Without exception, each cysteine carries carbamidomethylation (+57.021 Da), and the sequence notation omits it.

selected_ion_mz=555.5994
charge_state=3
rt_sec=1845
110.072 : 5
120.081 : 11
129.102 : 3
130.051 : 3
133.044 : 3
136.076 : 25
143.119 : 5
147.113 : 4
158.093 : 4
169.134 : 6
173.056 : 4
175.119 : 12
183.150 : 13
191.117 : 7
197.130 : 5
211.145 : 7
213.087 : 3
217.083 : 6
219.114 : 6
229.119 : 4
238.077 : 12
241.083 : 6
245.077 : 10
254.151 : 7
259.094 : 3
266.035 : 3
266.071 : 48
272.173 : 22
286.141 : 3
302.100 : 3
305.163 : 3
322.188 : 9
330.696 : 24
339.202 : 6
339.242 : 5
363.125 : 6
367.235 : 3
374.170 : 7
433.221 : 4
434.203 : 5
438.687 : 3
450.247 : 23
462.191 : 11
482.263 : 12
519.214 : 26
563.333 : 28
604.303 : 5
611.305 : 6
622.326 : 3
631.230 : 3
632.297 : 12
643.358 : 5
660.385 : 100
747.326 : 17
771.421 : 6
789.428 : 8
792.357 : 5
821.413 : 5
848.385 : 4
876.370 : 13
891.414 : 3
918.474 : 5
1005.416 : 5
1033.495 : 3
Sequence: none found
Precursor neutral mass: 1663.776 Da

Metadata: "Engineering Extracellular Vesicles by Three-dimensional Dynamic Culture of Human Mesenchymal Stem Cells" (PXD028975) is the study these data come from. Biological source: Homo sapiens. Proteolysis: trypsin. The instrument used was Q Exactive HF.